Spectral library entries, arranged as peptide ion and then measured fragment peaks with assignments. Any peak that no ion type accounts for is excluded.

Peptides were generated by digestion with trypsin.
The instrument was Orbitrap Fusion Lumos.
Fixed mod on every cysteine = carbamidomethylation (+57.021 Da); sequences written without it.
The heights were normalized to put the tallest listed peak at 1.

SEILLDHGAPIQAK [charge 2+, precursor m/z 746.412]
Mz = 129.1025 i = 0.237 assignment = y1-18 | Mz = 147.1132 i = 0.211 assignment = y1 | Mz = 200.1394 i = 0.117 assignment = y2-18 | Mz = 217.0824 i = 0.592 assignment = b2 | Mz = 218.1507 i = 0.309 assignment = y2
Mz = 328.1991 i = 0.182 assignment = y3-18 | Mz = 329.1833 i = 0.287 assignment = y3-17 | Mz = 330.1671 i = 0.868 assignment = b3 | Mz = 443.2505 i = 0.172 assignment = b4 | Mz = 556.3468 i = 0.550 assignment = y5
Mz = 581.8337 i = 0.259 assignment = y11^2+ | Mz = 627.3861 i = 0.146 assignment = y6 | Mz = 638.3765 i = 0.348 assignment = y12^2+ | Mz = 684.4051 i = 0.387 assignment = y7 | Mz = 821.4677 i = 0.296 assignment = y8
Mz = 936.4874 i = 1.000 assignment = b9 | Mz = 1049.5735 i = 0.278 assignment = y10 | Mz = 1146.6238 i = 0.184 assignment = b11 | Mz = 1162.6631 i = 0.273 assignment = y11 | Mz = 1345.7119 i = 0.195 assignment = b13
Probability correct: 99%